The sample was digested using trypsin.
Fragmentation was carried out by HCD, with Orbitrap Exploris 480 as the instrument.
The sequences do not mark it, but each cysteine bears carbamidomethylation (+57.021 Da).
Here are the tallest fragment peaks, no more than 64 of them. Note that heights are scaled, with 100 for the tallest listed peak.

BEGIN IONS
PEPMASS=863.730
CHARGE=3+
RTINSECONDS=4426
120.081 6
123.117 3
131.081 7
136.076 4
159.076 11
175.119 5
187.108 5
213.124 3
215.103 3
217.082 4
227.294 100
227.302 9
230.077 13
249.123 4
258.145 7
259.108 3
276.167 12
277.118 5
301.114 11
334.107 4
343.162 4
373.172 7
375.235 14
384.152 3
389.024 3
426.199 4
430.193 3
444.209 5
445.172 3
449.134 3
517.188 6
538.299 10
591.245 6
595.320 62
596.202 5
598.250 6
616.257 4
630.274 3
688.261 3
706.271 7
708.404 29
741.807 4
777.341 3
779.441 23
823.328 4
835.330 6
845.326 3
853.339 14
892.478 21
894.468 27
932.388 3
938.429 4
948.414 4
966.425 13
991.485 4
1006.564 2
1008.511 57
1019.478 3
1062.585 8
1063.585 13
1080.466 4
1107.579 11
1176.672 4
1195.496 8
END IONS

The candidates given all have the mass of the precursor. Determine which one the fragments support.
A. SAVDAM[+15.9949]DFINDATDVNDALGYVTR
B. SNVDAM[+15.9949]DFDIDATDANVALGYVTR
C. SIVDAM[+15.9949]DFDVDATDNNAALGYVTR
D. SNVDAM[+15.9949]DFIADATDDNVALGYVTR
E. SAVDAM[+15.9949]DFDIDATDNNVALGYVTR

Option A. How many b and y ions match? 20 for A, 8 for B, 7 for C, 10 for D and 14 for E.

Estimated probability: 0.99
Marked peaks: imm(F) at 120.08, a2 at 131.08, imm(Y) at 136.08, b2 at 159.08, y1 at 175.12, internal VD-CO at 187.11, internal VD at 215.10, internal TD at 217.08, internal ND at 230.08, b3 at 258.15, y2 at 276.17, internal NDA at 301.11, internal DAM[+15.9949] at 334.11, internal IND at 343.16, b4 at 373.17, y3 at 375.24, b5-H2O at 426.20, internal TDVN at 430.19, b5 at 444.21, internal DAM[+15.9949]D at 449.13, y4 at 538.30, b6 at 591.25, y5 at 595.32, b7-H2O at 688.26, b7 at 706.27, y6 at 708.40, y7 at 779.44, b8-H2O at 835.33, b8 at 853.34, y8 at 894.47, a9 at 938.43, b9-H2O at 948.41, b9 at 966.43, y9-NH3 at 991.49, y9 at 1008.51, b10 at 1080.47, y10 at 1107.58, b11 at 1195.50